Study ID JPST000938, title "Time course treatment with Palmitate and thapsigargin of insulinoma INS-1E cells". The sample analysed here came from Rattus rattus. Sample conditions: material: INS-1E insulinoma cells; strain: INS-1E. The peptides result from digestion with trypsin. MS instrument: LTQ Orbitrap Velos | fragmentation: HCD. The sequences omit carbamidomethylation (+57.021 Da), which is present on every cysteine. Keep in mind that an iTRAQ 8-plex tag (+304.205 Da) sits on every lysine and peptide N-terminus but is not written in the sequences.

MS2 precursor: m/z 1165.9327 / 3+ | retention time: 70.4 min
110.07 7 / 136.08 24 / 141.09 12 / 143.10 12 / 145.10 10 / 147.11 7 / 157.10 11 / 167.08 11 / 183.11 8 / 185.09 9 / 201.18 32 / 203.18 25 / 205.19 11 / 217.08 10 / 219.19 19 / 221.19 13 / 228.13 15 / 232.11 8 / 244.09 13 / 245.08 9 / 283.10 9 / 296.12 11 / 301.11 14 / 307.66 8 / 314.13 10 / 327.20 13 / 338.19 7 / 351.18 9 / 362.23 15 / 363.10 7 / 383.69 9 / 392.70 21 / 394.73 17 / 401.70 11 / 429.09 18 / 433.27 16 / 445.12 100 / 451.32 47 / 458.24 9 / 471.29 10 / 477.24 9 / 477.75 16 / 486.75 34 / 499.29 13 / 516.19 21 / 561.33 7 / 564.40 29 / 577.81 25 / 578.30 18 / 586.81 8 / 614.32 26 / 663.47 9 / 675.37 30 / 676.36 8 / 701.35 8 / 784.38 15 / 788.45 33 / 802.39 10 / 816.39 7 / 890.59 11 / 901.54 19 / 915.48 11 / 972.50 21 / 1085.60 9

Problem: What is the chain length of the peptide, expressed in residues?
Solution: 27 residues.

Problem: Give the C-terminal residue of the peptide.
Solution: Lysine [K].

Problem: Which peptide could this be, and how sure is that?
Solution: GHDSTLGLSLNEGM(+15.99)PSESDCVVVQVLK
Assignment confidence: 0.99

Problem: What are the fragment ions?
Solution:
110.07	immonium H
283.10	internal-NEG-H2O
296.12	internal-PSE-H2O
301.11	internal-NEG
307.66	b3++
314.13	internal-PSE
327.20	internal-VVQ
351.18	b4++
362.23	b1
363.10	internal-SDC
392.70	b5-H2O++
401.70	b5++
451.32	y1
458.24	b6++
471.29	a2
477.75	b7-H2O++
486.75	b7++
499.29	b2
516.19	internal-PSESD
564.40	y2
577.81	b9-H2O++
578.30	b9-H2O++ isotope
586.81	b9++
614.32	b3
663.47	y3
701.35	b4
784.38	b5-H2O
802.39	b5
890.59	y5
915.48	b6
972.50	b7